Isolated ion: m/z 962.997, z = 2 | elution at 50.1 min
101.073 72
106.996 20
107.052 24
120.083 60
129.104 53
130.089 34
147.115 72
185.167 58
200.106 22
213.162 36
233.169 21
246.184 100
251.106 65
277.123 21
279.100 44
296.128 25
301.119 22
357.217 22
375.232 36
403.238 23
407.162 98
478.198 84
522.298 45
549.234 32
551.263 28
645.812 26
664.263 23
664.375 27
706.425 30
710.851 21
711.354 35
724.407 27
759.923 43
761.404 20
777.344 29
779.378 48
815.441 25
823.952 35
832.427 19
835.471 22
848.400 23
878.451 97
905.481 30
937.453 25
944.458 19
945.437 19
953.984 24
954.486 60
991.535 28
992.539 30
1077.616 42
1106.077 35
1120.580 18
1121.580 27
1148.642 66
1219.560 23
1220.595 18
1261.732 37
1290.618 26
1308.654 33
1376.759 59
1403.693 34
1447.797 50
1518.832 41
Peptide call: DYQAADLANKEALFEVK (confident)
Chemical formula: C86H133N21O29; Matched intensity: 68%; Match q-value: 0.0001; Observed mass: 1923.979 Da
Ions assigned: y1 = 147.115; y2 = 246.184; y3 = 375.232; y4 = 522.298; y6 = 706.425; y7 = 835.471; y9 = 1077.616; y10 = 1148.642; y11 = 1261.732; y12 = 1376.759; y13 = 1447.797; y13^2 = 724.407; y14 = 1518.832; y14^2 = 759.923; y15^2 = 823.952; y16^2 = 905.481; b2 = 279.100; b3 = 407.162; b4 = 478.198; b5 = 549.234; b6 = 664.263; b7 = 777.344; b8 = 848.400; b11 = 1219.560; b12 = 1290.618; b12^2 = 645.812; b13 = 1403.693; y1-H2O = 129.104; y1-NH3 = 130.089; y3-H2O = 357.217; y15-NH3^2 = 815.441; a2 = 251.106; precursor-H2O^2 = 953.984; precursor-NH3^2 = 954.486; QA internal = 200.106; FE internal = 277.123; imm(Q) = 101.073; imm(F) = 120.083

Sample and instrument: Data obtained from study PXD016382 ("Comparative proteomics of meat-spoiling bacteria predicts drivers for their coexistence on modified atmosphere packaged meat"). Experimental condition: material: bacterial cells; medium: meat simulation medium; time: exponential growth phase. Protease used: trypsin. MS/MS on Q Exactive HF-X, fragmentation by HCD.